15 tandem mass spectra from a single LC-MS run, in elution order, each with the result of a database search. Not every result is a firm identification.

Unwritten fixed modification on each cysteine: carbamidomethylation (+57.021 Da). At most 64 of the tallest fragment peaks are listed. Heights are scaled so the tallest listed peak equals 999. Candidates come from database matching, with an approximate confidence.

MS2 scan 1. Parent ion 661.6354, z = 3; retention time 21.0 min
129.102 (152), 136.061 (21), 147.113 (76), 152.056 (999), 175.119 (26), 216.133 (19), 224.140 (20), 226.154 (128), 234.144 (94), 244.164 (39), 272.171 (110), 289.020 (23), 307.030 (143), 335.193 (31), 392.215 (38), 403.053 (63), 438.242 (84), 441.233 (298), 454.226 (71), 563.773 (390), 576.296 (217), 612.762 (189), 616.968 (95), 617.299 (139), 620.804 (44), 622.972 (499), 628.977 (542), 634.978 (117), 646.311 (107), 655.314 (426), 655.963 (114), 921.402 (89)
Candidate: RVQRPEDASGGSS[Phospho]PSGTSK
Certainty: highly likely, 85%
Also possible: -
Fragment assignments: y1 at 147.113, y2 at 234.144, y3 at 335.193, y4 at 392.215, y6 at 576.296, b7²⁺ at 441.233, b12²⁺ at 620.804, y1-H2O at 129.102, y2-H2O at 216.133, b13-H3PO4²⁺ at 655.314, precursor-H3PO4³⁺ at 628.977, precursor-NH3³⁺ at 655.963

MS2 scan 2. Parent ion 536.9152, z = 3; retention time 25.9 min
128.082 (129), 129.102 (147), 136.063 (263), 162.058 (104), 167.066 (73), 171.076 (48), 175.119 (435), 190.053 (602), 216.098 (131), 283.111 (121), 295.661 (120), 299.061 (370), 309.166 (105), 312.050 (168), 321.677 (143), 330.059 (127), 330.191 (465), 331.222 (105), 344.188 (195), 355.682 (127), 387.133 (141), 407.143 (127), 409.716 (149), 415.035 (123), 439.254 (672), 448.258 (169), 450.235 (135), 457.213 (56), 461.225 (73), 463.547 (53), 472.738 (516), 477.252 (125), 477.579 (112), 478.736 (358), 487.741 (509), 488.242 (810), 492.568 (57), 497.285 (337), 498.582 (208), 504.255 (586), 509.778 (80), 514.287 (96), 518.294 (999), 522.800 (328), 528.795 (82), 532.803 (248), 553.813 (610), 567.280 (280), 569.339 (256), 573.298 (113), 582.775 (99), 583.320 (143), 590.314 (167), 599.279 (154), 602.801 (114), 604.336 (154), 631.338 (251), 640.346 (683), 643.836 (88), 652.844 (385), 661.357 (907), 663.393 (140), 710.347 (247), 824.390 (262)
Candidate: [Acetyl]-M[Oxidation]NTAPSRPSPT[Phospho]RR
Certainty: about even, 45%
Also possible: [Acetyl]-M[Oxidation]NTAPSRPS[Phospho]PTRR [less likely, 35%]; [Acetyl]-M[Oxidation]NTAPS[Phospho]RPSPTRR [less likely, 15%]
The fragments leave the site open.
Fragment assignments (best match): y1 at 175.119, y2 at 331.222, y9²⁺ at 567.280, y10²⁺ at 602.801, y12²⁺ at 710.347, b1 at 190.053, b8²⁺ at 457.213, y9-H3PO4²⁺ at 518.294, y10-H3PO4²⁺ at 553.813, y11-H3PO4²⁺ at 604.336, y12-H3PO4²⁺ at 661.357, b3-H2O at 387.133, a1 at 162.058, precursor-H3PO4³⁺ at 504.255

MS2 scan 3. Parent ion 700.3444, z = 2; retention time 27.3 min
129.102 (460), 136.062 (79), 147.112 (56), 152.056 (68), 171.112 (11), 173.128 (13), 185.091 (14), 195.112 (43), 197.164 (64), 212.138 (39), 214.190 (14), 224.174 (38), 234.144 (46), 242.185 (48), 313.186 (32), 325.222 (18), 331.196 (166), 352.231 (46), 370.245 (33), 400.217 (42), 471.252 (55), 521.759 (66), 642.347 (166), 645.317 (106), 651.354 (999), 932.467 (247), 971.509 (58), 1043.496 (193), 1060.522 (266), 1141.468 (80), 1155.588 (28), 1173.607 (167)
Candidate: KIQSSLSSAS[Phospho]PSK
Certainty: highly likely, 95%
Also possible: -
Fragment assignments: y1 at 147.112, y2 at 234.144, y3 at 331.196, b2 at 242.185, b3 at 370.245, y1-H2O at 129.102, y3-H2O at 313.186, y4-H3PO4 at 400.217, y5-H3PO4 at 471.252, y7-H3PO4 at 645.317, y10-H3PO4 at 932.467, y11-H3PO4 at 1060.522, y11-NH3 at 1141.468, y12-H3PO4 at 1173.607, b2-H2O at 224.174, b3-H2O at 352.231, b10-H3PO4 at 971.509, b12-H3PO4 at 1155.588, a2 at 214.190, precursor-H3PO4²⁺ at 651.354, int PS at 185.091

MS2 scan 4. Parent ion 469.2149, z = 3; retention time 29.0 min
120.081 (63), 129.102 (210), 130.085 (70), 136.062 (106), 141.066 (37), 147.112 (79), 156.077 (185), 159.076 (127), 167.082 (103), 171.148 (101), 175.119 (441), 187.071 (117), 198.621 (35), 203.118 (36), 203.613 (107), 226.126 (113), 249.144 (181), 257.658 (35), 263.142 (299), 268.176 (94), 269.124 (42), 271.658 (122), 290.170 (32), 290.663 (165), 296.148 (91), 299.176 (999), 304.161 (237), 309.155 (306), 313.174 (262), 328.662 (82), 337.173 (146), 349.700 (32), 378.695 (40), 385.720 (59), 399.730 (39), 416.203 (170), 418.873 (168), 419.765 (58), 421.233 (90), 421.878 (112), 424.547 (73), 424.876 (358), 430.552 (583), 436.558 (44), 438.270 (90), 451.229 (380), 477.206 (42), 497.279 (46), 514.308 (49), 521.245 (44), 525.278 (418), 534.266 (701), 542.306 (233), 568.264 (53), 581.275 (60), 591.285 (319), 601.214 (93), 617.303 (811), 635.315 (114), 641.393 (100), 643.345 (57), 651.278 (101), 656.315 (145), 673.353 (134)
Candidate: KRQEMTT[Phospho]FER
Certainty: more likely than not, 75%
Also possible: KRQEMT[Phospho]TFER [less likely, 25%]
The fragments leave the site open.
Fragment assignments (best match): y1 at 175.119, y2 at 304.161, y3 at 451.229, b4 at 542.306, b4²⁺ at 271.658, b5 at 673.353, b5²⁺ at 337.173, y4-H3PO4 at 534.266, y5-H3PO4 at 635.315, b2-NH3 at 268.176, b3-NH3²⁺ at 198.621, b4-NH3 at 525.278, b4-NH3²⁺ at 263.142, b5-NH3 at 656.315, b5-NH3²⁺ at 328.662, b6-H2O²⁺ at 378.695, a4 at 514.308, precursor-H3PO4³⁺ at 436.558, Imm-F at 120.081

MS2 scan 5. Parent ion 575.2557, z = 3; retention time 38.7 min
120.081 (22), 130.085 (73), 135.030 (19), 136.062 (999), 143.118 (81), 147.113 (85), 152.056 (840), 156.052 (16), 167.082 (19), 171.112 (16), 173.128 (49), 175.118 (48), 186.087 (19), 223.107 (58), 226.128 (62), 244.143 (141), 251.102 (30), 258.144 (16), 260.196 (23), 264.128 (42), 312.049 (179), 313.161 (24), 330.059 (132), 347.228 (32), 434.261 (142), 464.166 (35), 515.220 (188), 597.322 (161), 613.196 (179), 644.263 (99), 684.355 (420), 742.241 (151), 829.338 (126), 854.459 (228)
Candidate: RS[Phospho]SSDEQGLSYSSLK
Certainty: about even, 60%
Also possible: RSS[Phospho]SDEQGLSYSSLK [less likely, 30%]; RSSS[Phospho]DEQGLSYSSLK [less likely, 10%]
The fragments leave the site open.
Fragment assignments (best match): y1 at 147.113, y2 at 260.196, y3 at 347.228, y4 at 434.261, y5 at 597.322, y6 at 684.355, y8 at 854.459, b5 at 613.196, b6 at 742.241, b8²⁺ at 464.166, y1-NH3 at 130.085, b2-H3PO4 at 226.128, b3-H3PO4 at 313.161, b5-H3PO4 at 515.220, b6-H3PO4 at 644.263, b8-H3PO4 at 829.338, int GL-CO at 143.118, int GL at 171.112, int QG at 186.087, int SY-CO at 223.107, int SY at 251.102, int GLS at 258.144

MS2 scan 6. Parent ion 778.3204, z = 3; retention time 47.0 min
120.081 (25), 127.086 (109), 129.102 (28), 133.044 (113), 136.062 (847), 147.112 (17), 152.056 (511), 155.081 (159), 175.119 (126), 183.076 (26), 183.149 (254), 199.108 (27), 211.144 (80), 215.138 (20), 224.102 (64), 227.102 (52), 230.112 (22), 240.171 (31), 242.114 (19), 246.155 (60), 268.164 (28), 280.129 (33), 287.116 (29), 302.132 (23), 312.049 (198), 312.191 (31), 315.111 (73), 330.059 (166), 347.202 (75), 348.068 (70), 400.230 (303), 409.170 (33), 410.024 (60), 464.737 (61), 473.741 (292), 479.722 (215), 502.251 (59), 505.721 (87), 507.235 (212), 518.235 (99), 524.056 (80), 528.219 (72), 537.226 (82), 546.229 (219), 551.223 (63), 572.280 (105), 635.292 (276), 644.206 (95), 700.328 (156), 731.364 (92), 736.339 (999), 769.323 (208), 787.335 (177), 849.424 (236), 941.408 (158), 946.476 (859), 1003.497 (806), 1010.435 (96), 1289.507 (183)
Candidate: [Acetyl]-AS[Phospho]PEHPGSPGCMGPITQCTAR
Certainty: almost certain, 98%
Also possible: -
Fragment assignments: y1 at 175.119, y2 at 246.155, y3 at 347.202, y4 at 507.235, y5 at 635.292, y6 at 736.339, y7 at 849.424, y8 at 946.476, y8²⁺ at 473.741, y9 at 1003.497, y9²⁺ at 502.251, b5 at 644.206, y8-H2O²⁺ at 464.737, b2-H3PO4 at 183.076, b3-H3PO4 at 280.129, b4-H3PO4 at 409.170, b5-H3PO4 at 546.229, b8-H3PO4 at 787.335, b10-H3PO4 at 941.408, b11-H3PO4²⁺ at 551.223, b13-H3PO4 at 1289.507, int PG-CO at 127.086, int PG at 155.081, int PI-CO at 183.149, int PE-CO at 199.108, int PI at 211.144, int IT at 215.138, int PGS-H2O at 224.102, int PE at 227.102, int TQ at 230.112, int PGS at 242.114, int GPI at 268.164, int PIT at 312.191, int PGC at 315.111, int PEHPG at 518.235, Imm-C(cam) at 133.044

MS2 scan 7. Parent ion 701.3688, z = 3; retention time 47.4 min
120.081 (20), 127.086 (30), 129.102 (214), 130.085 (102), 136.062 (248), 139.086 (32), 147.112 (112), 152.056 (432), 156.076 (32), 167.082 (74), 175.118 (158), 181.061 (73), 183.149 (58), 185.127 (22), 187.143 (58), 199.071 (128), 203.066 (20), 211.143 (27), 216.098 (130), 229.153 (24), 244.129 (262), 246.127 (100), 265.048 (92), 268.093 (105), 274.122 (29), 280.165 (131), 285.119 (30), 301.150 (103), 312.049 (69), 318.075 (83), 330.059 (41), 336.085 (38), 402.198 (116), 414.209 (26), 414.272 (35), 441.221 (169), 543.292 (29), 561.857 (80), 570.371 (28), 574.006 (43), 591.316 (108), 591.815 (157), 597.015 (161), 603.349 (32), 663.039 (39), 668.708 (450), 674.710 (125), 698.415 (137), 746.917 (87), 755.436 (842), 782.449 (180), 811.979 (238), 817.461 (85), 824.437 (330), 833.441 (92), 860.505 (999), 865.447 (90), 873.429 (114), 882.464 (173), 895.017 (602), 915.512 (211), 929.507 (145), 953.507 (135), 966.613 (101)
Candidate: SQS[Phospho]PINCIRPSVLGPLKR
Certainty: almost certain, 99%
Also possible: -
Fragment assignments: y1 at 175.118, y5 at 570.371, y9 at 966.613, y10²⁺ at 561.857, y12²⁺ at 698.415, y13²⁺ at 755.436, y14²⁺ at 811.979, y15²⁺ at 860.505, y15³⁺ at 574.006, b2 at 216.098, y13-NH3²⁺ at 746.917, y16-H3PO4²⁺ at 895.017, b2-NH3 at 199.071, b3-H3PO4 at 285.119, b17-H3PO4²⁺ at 915.512, precursor-H3PO4³⁺ at 668.708, int PI-CO at 183.149, int PI at 211.143, int CI-CO at 246.127, int CI at 274.122

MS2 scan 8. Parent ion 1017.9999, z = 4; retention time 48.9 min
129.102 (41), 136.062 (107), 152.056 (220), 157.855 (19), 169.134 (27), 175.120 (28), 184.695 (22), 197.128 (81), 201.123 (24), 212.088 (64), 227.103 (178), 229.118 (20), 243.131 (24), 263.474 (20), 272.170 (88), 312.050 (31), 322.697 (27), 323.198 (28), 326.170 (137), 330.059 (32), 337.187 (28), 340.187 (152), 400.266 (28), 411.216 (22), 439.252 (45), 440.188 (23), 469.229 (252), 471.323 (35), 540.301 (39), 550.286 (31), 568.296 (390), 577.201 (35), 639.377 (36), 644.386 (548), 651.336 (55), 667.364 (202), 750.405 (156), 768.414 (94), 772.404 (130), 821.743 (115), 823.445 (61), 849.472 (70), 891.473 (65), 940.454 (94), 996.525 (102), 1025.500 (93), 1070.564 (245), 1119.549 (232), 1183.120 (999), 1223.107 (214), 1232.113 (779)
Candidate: VPEIEVTVEGPNNNNPQTSAVRT[Phospho]PTQTNGSNVPFKPR
Certainty: about even, 40%
Also possible: VPEIEVTVEGPNNNNPQTSAVRTPTQTNGS[Phospho]NVPFKPR [less likely, 25%]; VPEIEVTVEGPNNNNPQTSAVRTPTQT[Phospho]NGSNVPFKPR [less likely, 10%]; VPEIEVTVEGPNNNNPQTSAVRTPT[Phospho]QTNGSNVPFKPR [less likely, 10%]
The fragments leave the site open.
Fragment assignments (best match): y1 at 175.120, y2 at 272.170, y3 at 400.266, y5 at 644.386, y5²⁺ at 322.697, y16²⁺ at 940.454, y18²⁺ at 1025.500, y20²⁺ at 1119.549, y22²⁺ at 1232.113, y22³⁺ at 821.743, b2 at 197.128, b3 at 326.170, b4 at 439.252, b5 at 568.296, b6 at 667.364, b7 at 768.414, b9 at 996.525, y16-H3PO4²⁺ at 891.473, y20-H3PO4²⁺ at 1070.564, y22-H3PO4²⁺ at 1183.120, y22-H2O²⁺ at 1223.107, b5-H2O at 550.286, b7-H2O at 750.405, b8-H2O at 849.472, a2 at 169.134, a5 at 540.301, int VT at 201.123, int PE at 227.103, int EV at 229.118, int EI at 243.131, int PEI at 340.187, int PNNN at 440.188, int PEIE at 469.229

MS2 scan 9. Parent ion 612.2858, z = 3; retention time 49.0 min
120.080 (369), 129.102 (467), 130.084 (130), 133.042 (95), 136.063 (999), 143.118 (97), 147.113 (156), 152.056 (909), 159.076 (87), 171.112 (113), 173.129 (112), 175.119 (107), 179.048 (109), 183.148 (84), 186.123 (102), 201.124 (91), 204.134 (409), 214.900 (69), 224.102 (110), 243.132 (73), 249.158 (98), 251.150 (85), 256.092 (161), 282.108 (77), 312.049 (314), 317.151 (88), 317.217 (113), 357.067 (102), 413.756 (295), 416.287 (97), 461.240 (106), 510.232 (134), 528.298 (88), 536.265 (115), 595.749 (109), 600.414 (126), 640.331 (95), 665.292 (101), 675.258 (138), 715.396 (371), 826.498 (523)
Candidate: LGTGEMNIHS[Phospho]PSDVLGK
Certainty: almost certain, 99%
Also possible: -
Fragment assignments: y1 at 147.113, y2 at 204.134, y3 at 317.217, y4 at 416.287, y7 at 715.396, y9²⁺ at 510.232, b2 at 171.112, y1-H2O at 129.102, y1-NH3 at 130.084, y2-H2O at 186.123, y9-H3PO4²⁺ at 461.240, y12-H3PO4²⁺ at 640.331, a2 at 143.118

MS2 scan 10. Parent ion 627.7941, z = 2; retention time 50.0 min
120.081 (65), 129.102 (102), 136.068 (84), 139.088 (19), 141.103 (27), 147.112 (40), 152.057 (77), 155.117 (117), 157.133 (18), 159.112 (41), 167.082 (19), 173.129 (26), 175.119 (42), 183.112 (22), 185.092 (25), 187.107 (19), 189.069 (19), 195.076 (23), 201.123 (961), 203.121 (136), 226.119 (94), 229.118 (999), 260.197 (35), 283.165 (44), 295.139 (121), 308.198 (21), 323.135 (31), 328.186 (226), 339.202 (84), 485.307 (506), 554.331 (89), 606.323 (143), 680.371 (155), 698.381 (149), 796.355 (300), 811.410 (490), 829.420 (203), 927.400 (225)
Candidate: DLVMGSS[Phospho]PQLK
Certainty: highly likely, 95%
Also possible: -
Fragment assignments: y1 at 147.112, y2 at 260.197, y4 at 485.307, y7 at 796.355, y8 at 927.400, b2 at 229.118, b3 at 328.186, y1-H2O at 129.102, y5-H3PO4 at 554.331, y7-H3PO4 at 698.381, y8-H3PO4 at 829.420, a2 at 201.123, int MG at 189.069, int PQ at 226.119, int PQL at 339.202

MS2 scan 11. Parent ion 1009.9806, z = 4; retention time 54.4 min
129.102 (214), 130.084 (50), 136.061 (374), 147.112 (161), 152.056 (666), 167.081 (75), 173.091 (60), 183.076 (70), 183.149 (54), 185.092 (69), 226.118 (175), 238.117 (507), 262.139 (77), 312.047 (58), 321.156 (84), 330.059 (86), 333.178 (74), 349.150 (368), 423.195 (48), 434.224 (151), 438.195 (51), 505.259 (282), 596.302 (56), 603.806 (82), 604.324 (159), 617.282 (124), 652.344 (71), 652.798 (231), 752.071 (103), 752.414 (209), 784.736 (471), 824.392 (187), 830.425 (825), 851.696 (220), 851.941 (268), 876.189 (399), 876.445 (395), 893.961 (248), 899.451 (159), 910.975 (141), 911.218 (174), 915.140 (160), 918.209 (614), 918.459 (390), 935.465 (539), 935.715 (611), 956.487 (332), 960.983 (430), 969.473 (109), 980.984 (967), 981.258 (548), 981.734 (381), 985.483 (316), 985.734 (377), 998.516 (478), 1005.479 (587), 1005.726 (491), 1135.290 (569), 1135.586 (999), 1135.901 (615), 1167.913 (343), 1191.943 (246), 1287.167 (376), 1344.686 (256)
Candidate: EAS[Phospho]PAPLAQGEPGREDLPTRLPALGEAHVS[Phospho]PEVATADK
Certainty: more likely than not, 80%
Also possible: EASPAPLAQGEPGREDLPT[Phospho]RLPALGEAHVS[Phospho]PEVATADK [less likely, 5%]
The fragments leave the site open.
Fragment assignments (best match): y1 at 147.112, y2 at 262.139, y3 at 333.178, y4 at 434.224, y5 at 505.259, y6 at 604.324, y8 at 830.425, y11²⁺ at 617.282, y12²⁺ at 652.798, y22³⁺ at 784.736, y27³⁺ at 969.473, y32³⁺ at 1135.586, y33³⁺ at 1167.913, y35⁴⁺ at 918.209, b27³⁺ at 935.465, y1-H2O at 129.102, y1-NH3 at 130.084, y9-H3PO4 at 899.451, y10-H3PO4 at 998.516, y12-H3PO4²⁺ at 603.806, y18-H3PO4²⁺ at 893.961, b2-H2O at 183.076, b5-H3PO4 at 438.195, a2 at 173.091, precursor-H3PO4⁴⁺ at 985.483, precursor-H2O⁴⁺ at 1005.479, precursor-NH3⁴⁺ at 1005.726, int PLAQGE at 596.302, y35⁴⁺ isotope at 918.459, precursor-H3PO4⁴⁺ isotope at 985.734

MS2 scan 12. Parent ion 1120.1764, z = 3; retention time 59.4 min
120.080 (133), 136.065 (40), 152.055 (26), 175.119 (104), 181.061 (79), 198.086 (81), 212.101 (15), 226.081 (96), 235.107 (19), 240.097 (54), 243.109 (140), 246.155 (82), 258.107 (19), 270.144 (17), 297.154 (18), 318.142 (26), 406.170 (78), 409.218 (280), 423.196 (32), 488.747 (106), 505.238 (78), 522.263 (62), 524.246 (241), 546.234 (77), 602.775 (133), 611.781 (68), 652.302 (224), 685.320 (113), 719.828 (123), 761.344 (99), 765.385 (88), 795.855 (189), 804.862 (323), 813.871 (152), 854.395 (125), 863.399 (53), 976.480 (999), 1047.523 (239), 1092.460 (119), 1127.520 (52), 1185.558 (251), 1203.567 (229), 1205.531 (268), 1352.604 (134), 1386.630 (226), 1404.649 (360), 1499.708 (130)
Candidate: QNPTVGSHCAGLFSTSVLGGSSS[Phospho]APNLQDYAR
Certainty: less likely, 35%
Also possible: QNPTVGSHCAGLFSTSVLGGSS[Phospho]SAPNLQDYAR [less likely, 35%]; QNPTVGSHCAGLFSTSVLGGS[Phospho]SSAPNLQDYAR [less likely, 10%]
The fragments leave the site open.
Fragment assignments (best match): y1 at 175.119, y2 at 246.155, y3 at 409.218, y4 at 524.246, y5 at 652.302, y6 at 765.385, y8 at 976.480, y8²⁺ at 488.747, y9 at 1047.523, b2 at 243.109, b12²⁺ at 611.781, b13²⁺ at 685.320, y5-NH3²⁺ at 318.142, y11-H3PO4 at 1203.567, y14-H3PO4 at 1404.649, b2-NH3 at 226.081, b4-H2O at 423.196, b5-H2O at 522.263, b11-NH3 at 1092.460, b11-H2O²⁺ at 546.234, b12-NH3 at 1205.531, b12-H2O²⁺ at 602.775, b13-NH3 at 1352.604, b14-H2O²⁺ at 719.828, b16-H2O²⁺ at 813.871, b17-H2O²⁺ at 863.399, int NP at 212.101, int FS at 235.107, Imm-F at 120.080

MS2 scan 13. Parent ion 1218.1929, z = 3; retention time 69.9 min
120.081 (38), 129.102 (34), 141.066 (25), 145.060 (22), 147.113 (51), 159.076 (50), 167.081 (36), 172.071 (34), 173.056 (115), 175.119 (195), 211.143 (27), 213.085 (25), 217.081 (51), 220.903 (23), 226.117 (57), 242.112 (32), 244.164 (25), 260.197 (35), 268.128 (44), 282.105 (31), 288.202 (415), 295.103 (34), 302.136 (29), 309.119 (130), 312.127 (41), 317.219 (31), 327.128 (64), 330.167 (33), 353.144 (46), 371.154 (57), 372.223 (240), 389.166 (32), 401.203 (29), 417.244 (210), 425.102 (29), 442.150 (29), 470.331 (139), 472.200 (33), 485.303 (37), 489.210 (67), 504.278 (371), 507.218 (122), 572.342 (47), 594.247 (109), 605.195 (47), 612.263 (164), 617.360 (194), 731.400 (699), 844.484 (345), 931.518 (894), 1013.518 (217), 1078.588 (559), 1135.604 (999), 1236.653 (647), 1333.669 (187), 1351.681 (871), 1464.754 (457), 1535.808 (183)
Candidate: EGAS[Phospho]PTSSSNEDSAANGSAETSALDTGFSLNLSELR
Certainty: highly likely, 85%
Also possible: -
Fragment assignments: y1 at 175.119, y2 at 288.202, y3 at 417.244, y4 at 504.278, y5 at 617.360, y6 at 731.400, y7 at 844.484, y8 at 931.518, y9 at 1078.588, y10 at 1135.604, y11 at 1236.653, y12 at 1351.681, y13 at 1464.754, y14 at 1535.808, b4 at 425.102, y12-H2O at 1333.669, b4-H3PO4 at 327.128, b6-H2O at 605.195, b7-H3PO4 at 612.263, a2 at 159.076, int GS at 145.060, int NG at 172.071, int DT at 217.081, int AET at 302.136, int LDT at 330.167, int SAET at 389.166, int ALDT at 401.203, Imm-F at 120.081

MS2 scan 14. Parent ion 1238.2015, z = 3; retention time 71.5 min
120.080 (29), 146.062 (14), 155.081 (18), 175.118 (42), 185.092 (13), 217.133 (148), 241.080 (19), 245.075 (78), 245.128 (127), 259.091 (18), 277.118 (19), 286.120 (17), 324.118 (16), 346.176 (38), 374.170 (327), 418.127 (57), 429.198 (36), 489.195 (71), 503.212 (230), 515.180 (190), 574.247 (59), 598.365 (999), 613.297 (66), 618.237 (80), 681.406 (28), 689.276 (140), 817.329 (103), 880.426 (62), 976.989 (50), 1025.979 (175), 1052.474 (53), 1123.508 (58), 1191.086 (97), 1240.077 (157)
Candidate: [Acetyl]-MEDPFEEADQPTTEPGMVLDSVEAGDTT[Phospho]PPTKR
Certainty: highly likely, 85%
Also possible: -
Fragment assignments: y1 at 175.118, y5 at 598.365, y7 at 880.426, y9 at 1052.474, y10 at 1123.508, y19²⁺ at 1025.979, y23²⁺ at 1240.077, b3 at 418.127, b4 at 515.180, y6-H3PO4 at 681.406, y19-H3PO4²⁺ at 976.989, y23-H3PO4²⁺ at 1191.086, a1 at 146.062, int PG at 155.081, int PF-CO at 217.133, int EE-H2O at 241.080, int ED at 245.075, int PF at 245.128, int EE at 259.091, int FE at 277.118, int PGM at 286.120, int PFE at 374.170, int PTTE at 429.198, int EDPF at 489.195, int PFEE at 503.212, int PFEEA at 574.247, int PGMVLD at 613.297, int PFEEAD at 689.276, Imm-F at 120.080

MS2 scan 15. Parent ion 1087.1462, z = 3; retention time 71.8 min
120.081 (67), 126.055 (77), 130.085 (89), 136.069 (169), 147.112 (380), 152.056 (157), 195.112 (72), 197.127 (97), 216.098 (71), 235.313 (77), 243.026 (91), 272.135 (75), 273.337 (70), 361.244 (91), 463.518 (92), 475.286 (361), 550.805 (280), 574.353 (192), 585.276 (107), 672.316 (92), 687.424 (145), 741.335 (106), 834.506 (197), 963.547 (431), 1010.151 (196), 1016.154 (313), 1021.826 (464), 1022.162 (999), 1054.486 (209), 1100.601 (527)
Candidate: MLS[Phospho]RDSS[Phospho]QEYTDSTGIDLHEFLVNTLK
Certainty: less likely, 10%
Also possible: MLS[Phospho]RDSSQEYTDS[Phospho]TGIDLHEFLVNTLK [less likely, 10%]; MLS[Phospho]RDS[Phospho]SQEYTDSTGIDLHEFLVNTLK [less likely, 5%]; MLS[Phospho]RDSSQEY[Phospho]TDSTGIDLHEFLVNTLK [less likely, 5%]
The fragments leave the site open.
Fragment assignments (best match): y1 at 147.112, y3 at 361.244, y4 at 475.286, y5 at 574.353, y7 at 834.506, y8 at 963.547, y9 at 1100.601, y9²⁺ at 550.805, y1-NH3 at 130.085, b5-H3PO4 at 585.276, b6-H3PO4 at 672.316, precursor-H3PO4³⁺ at 1054.486, int NT at 216.098, int RD at 272.135, Imm-F at 120.081

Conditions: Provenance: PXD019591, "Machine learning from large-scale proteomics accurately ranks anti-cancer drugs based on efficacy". The sample was taken from Homo sapiens. Recorded for this sample: material: cancer cell line. Digestion: trypsin. Acquisition was done on Q Exactive Plus.